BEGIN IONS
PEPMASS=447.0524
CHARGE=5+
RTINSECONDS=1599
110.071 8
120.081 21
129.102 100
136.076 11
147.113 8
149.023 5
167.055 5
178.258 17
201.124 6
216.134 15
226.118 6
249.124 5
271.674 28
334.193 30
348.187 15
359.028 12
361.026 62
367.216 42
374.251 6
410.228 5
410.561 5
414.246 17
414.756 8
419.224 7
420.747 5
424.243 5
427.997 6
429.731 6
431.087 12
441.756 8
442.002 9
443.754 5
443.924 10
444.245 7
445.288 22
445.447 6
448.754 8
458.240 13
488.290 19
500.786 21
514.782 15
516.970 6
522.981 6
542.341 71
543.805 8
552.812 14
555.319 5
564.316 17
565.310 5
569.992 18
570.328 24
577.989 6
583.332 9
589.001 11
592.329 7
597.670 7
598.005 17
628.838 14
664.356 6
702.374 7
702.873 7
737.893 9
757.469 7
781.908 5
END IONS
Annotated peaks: 147.113 [y1+ +K]; 374.251 [y3+ +AR]; 445.288 [y4+ +A]; 542.341 [y5+ +P]; 271.674 [y5++]; 757.469 [y7+ +SK]; 414.756 [y8++ +A]; 488.290 [y9++ +F]; 552.812 [y10++ +E]; 429.731 [b8++]; 458.240 [b9++ +G]; 514.782 [b10++ +I]; 564.316 [b11++ +V]; 628.838 [b12++ +E]; 702.374 [b13++ +F]; 737.893 [b14++ +A]; 129.102 [y1-H2O+]; 543.805 [y10-H2O++]; 120.081 [imm F]; 702.873 [b13++ iso1]
Potential peptides:
- DRGRSTGKGIVEFASKPAARK	99%
Modified residues: none
Formula: C95H163N33O29
Matched intensity: 44%
Backbone bonds with an ion: 11 of 20
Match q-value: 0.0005
Protein's organism: Homo sapiens

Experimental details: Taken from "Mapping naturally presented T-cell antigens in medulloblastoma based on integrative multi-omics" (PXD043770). Organism: Homo sapiens. Immunopeptidomics atlas of medulloblastoma: HLA class I and class II peptides were immunoprecipitated from tumors of patients and sequenced by LC-MS/MS to find tumor-associated antigens, compared against a benign immunopeptidome database and integrated with transcriptomic and epigenetic data. Each tumor gives HLA class I and, for some, class II eluates, often with repeated injections. Sample conditions: material: brain tumor tissue; clinical group: medulloblastoma; extract: HLA class II immunoprecipitation (Tü39 and L243). These are peptides measured without any protease digest. Instrument used: Orbitrap Fusion Lumos. Fragmentation used: HCD.